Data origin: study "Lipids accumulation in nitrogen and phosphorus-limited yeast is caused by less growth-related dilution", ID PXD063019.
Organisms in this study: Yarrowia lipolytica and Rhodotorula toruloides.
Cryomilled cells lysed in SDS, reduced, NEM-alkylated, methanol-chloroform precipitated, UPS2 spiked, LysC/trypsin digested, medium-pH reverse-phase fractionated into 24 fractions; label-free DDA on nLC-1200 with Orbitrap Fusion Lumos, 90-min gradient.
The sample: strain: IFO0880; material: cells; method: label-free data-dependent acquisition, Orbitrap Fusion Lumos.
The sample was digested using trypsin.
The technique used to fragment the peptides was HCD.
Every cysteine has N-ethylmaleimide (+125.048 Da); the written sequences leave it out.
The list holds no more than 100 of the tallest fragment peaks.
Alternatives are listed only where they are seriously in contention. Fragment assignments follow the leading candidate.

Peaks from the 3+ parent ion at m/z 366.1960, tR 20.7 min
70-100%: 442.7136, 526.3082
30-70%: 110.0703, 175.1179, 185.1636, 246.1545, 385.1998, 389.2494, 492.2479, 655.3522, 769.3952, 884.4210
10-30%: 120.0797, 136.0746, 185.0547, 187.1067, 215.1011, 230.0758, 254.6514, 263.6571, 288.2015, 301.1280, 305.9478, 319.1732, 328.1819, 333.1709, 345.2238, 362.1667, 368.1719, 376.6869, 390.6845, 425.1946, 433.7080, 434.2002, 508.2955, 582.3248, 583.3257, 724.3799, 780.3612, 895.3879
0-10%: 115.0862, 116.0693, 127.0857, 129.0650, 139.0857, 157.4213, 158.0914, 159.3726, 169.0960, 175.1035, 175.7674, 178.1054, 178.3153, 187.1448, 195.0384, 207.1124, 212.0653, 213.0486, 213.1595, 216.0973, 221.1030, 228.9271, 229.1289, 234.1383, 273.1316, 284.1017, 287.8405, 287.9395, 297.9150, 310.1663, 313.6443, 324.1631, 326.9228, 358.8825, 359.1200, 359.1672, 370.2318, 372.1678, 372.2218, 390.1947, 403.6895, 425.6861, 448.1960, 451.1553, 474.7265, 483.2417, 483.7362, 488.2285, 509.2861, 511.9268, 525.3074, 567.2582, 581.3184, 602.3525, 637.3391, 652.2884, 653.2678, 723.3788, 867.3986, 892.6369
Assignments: 175.1179 is y1 +R; 288.2015 is y2 +I; 389.2494 is y3 +T; 526.3082 is y4 +H; 263.6571 is y4^2; 655.3522 is y5 +E; 769.3952 is y6 +N; 385.1998 is y6^2; 884.4210 is y7 +D; 442.7136 is y7^2; 492.2479 is y8^2 +V; 213.1595 is b2 +LV; 328.1819 is b3 +D; 158.0914 is y1-NH3; 372.2218 is y3-NH3; 508.2955 is y4-H2O; 509.2861 is y4-NH3; 254.6514 is y4-H2O^2; 637.3391 is y5-H2O; 319.1732 is y5-H2O^2; 376.6869 is y6-NH3^2; 867.3986 is y7-NH3; 433.7080 is y7-H2O^2; 434.2002 is y7-NH3^2; 483.2417 is y8-H2O^2; 483.7362 is y8-NH3^2; 185.1636 is a2; 187.1067 is int(VD-CO); 215.1011 is int(VD); 230.0758 is int(DN); 359.1200 is int(DNE); 110.0703 is H immonium
Top candidate: LVDNEHTIR (near certain)
PTMs: none; Intensity explained: 61%; Cleavages seen: 8 of 8; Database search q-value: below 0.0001; Order taken from the database: none